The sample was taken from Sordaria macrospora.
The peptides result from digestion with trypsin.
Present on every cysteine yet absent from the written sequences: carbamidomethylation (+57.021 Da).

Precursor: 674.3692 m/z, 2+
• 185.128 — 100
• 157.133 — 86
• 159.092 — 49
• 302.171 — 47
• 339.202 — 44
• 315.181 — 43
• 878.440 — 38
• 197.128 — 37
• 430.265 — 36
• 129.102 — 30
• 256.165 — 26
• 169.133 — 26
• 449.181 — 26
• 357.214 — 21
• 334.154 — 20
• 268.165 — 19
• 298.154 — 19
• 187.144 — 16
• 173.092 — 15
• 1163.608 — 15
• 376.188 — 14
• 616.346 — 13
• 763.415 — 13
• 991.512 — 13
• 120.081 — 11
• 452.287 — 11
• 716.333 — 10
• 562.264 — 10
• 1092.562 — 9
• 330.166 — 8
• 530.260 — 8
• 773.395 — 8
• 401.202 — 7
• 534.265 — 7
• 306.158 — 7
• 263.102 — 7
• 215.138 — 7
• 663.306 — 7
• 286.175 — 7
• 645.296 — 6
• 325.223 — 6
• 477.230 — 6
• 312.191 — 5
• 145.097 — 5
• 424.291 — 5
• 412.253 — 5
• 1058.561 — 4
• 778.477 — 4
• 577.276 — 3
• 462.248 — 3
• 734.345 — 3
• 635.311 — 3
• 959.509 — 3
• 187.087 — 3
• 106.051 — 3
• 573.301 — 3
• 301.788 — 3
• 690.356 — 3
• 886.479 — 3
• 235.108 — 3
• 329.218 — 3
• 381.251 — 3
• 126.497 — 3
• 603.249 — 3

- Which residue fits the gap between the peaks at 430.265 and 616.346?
  Gap 186.081: tryptophan (W), residue mass 186.079.

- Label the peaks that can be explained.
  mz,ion
106.051,y1 +S
302.171,y3 +PV
430.265,y4 +K
616.346,y5 +W
763.415,y6 +F
878.440,y7 +D
991.512,y8 +I
1092.562,y9 +T
1163.608,y10 +A
185.128,b2 +AL
256.165,b3 +A
357.214,b4 +T
412.253,y4-18
573.301,y10-18^2
339.202,b4-18
452.287,b5-18
157.133,a2
329.218,a4
145.097,int. AT-28
169.133,int. PV-28
173.092,int. AT
187.144,int. TI-28
197.128,int. PV
215.138,int. TI
235.108,int. DF-28
263.102,int. DF
268.165,int. LAT-18
286.175,int. LAT
306.158,int. FW-28
315.181,int. WK
325.223,int. KPV
330.166,int. TID
334.154,int. FW
376.188,int. IDF
401.202,int. ATID
449.181,int. DFW
462.248,int. FWK
477.230,int. TIDF
562.264,int. IDFW
577.276,int. DFWK
120.081,immonium F
159.092,immonium W

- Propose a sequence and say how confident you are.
  ALATIDFWKPVS
Reliability: 99%

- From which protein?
  Transketolase (SMACR_04018, A0A8S8ZPE7), residues 661 to 672.

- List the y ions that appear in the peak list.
  y1, y3, y4, y5, y6, y7, y8, y9 and y10.